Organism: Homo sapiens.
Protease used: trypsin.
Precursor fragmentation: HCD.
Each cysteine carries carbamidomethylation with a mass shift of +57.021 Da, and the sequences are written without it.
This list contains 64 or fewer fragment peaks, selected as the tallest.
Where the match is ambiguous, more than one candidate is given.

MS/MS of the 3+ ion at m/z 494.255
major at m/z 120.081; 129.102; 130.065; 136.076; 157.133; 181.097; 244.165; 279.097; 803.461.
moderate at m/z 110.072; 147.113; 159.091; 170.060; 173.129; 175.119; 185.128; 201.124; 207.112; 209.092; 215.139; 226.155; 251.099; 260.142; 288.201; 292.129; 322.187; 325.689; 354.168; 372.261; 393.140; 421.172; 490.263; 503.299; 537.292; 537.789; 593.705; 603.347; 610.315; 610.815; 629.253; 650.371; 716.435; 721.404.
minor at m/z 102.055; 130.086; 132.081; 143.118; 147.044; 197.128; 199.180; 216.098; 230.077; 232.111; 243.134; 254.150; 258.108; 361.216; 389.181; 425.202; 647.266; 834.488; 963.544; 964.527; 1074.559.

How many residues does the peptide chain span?
12 amino acid residues.

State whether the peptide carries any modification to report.
None.

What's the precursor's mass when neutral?
Subtract 1.00728 from the m/z and multiply the result by 3: 1479.743 Da.

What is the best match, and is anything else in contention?
EPYQELAFMKPK (confidence 99%)

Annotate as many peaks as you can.
136.076 is Y immonium, 129.102 is y1-H2O, 120.081 is F immonium, 244.165 is y2, 209.092 is b2-H2O, 650.371 is y5, 721.404 is y6, 503.299 is y4, 372.261 is y3, 147.113 is y1, 226.155 is y2-H2O, 537.789 is y9-NH3++, 629.253 is b5-H2O, 325.689 is y5++, 421.172 is YQE internal, 537.292 is y9-H2O++, 963.544 is y8, 102.055 is a1, 834.488 is y7, 389.181 is PYQ internal, 130.086 is y1-NH3, 1074.559 is y9-NH3, 647.266 is b5